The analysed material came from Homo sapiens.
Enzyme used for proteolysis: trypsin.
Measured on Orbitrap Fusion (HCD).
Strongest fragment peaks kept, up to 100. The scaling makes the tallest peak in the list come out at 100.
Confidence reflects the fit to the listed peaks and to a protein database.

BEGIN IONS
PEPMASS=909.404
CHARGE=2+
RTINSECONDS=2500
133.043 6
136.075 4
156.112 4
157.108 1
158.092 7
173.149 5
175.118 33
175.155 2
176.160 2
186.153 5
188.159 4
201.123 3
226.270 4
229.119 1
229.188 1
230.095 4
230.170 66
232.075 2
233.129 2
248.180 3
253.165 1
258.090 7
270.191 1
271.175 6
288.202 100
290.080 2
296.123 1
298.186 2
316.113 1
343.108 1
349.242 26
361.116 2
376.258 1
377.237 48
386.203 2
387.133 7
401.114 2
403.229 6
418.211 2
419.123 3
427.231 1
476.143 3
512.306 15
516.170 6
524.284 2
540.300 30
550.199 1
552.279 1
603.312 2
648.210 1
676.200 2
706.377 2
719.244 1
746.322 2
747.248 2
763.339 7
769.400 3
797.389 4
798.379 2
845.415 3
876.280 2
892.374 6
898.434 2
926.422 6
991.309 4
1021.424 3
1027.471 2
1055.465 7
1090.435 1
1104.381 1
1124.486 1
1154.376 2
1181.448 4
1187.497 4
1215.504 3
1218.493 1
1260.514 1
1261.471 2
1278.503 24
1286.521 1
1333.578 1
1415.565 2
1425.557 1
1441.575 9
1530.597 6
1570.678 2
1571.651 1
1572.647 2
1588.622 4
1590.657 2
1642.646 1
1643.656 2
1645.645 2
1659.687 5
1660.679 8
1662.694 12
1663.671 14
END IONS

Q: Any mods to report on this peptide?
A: Yes, it is modified: a TMT 6/10/11-plex tag on the N-terminus, carbamidomethylation on C4 and carbamidomethylation on C7.

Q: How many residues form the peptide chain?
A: 12 residues long.

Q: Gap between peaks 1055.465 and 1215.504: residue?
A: A residue mass of 160.031, that of cysteine (C) with carbamidomethylation, matches the observed gap of 160.039.

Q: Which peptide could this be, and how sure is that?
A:
1. (+229.16)-FYPC(+57.02)EEC(+57.02)AEDLR | 99%

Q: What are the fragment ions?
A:
133.043 Imm-C(cam)
136.075 Imm-Y
157.108 y1-H2O+
158.092 y1-NH3+
175.118 y1+
201.123 internal-DL-CO
229.119 internal-DL
230.095 internal-PC(+57.02)-CO
230.170 whole tag
232.075 internal-C(+57.02)A
258.090 internal-PC(+57.02)
270.191 y2-H2O+
271.175 y2-NH3+
288.202 y2+
290.080 internal-C(+57.02)E
316.113 internal-AED
343.108 internal-EC(+57.02)A-H2O
349.242 a1+
361.116 internal-EC(+57.02)A
377.237 b1+
386.203 y3-NH3+
387.133 internal-PC(+57.02)E
401.114 internal-C(+57.02)EE-H2O
403.229 y3+
419.123 internal-C(+57.02)EE
476.143 internal-C(+57.02)AED
512.306 a2+
516.170 internal-PC(+57.02)EE
540.300 b2+
550.199 internal-YPC(+57.02)E
603.312 y5+
676.200 internal-PC(+57.02)EEC(+57.02)
746.322 y6-NH3+
763.339 y6+
797.389 b4+
892.374 y7+
898.434 a5+
926.422 b5+
1021.424 y8+
1027.471 a6+
1055.465 b6+
1181.448 y9+
1187.497 a7+
1215.504 b7+
1261.471 y10-NH3+
1278.503 y10+
1286.521 b8+
1415.565 b9+
1441.575 y11+
1530.597 b10+

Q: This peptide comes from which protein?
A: FAD-linked sulfhydryl oxidase ALR (GFER, P55789), residues 139 to 150.

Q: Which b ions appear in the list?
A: b1, b2, b4, b5, b6, b7, b8, b9 and b10.